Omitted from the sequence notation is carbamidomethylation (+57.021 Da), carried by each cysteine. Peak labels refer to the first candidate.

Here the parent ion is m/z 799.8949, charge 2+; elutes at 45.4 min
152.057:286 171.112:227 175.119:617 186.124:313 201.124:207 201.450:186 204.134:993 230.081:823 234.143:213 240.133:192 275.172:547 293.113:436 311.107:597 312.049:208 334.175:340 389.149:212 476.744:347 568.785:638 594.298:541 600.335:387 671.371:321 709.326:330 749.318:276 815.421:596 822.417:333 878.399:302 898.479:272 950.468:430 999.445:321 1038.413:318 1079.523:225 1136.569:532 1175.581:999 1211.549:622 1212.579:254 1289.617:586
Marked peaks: 204.13 y2 +GK | 275.17 y3 +A | 600.34 y6 +PDI | 671.37 y7 +A | 815.42 y9 +GS | 476.74 y10++ +H | 1136.57 y12 +PS | 568.79 y12++ | 171.11 b2 +GL | 334.18 b3 +Y | 999.45 b10 | 1211.55 b12 +PD | 186.12 y2-H2O
Plausible peptides:
1. GLYEPSHGSAPDIAGK (confidence 0.99)
Modifications: none
Molecular formula: C70H107N19O24
Calculated mass: 1597.7736 Da
Precursor mass error: +1.0 ppm
Share of listed intensity explained: 41%
Cleavages seen: 10 of 15
Protein: 3-isopropylmalate dehydrogenase (leuB, Q1LKH7)
Position in protein: 273-288
Taxon: Cupriavidus metallidurans
Order not fixed by the main ion series: G1-L2, P5-S6, G8-S9, P11-D12, G15-K16
Further peaks fit a co-eluting peptide: YM[Oxidation]NPQQLDQYQR, 2+, precursor 800.36. Ions: 175.12 y1 | 311.11 b2 | 594.30 y4 | 709.33 y5 | 950.47 y7 | 1175.58 y9 | 1289.62 y10

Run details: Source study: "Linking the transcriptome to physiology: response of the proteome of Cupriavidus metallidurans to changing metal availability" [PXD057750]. Sample: Cupriavidus metallidurans CH34. Ultrasonication, ultracentrifugation into soluble and membrane fractions, SP3 digestion with trypsin/Lys-C, C18 cleanup; 180 min nanoLC gradient, Orbitrap Exploris 480 with FAIMS, label-free. Conditions of this sample: medium: Tris-buffered mineral salt medium with sodium gluconate. The proteins had been digested by trypsin. The mass spectrometer used was Orbitrap Exploris 480, with HCD as the fragmentation method.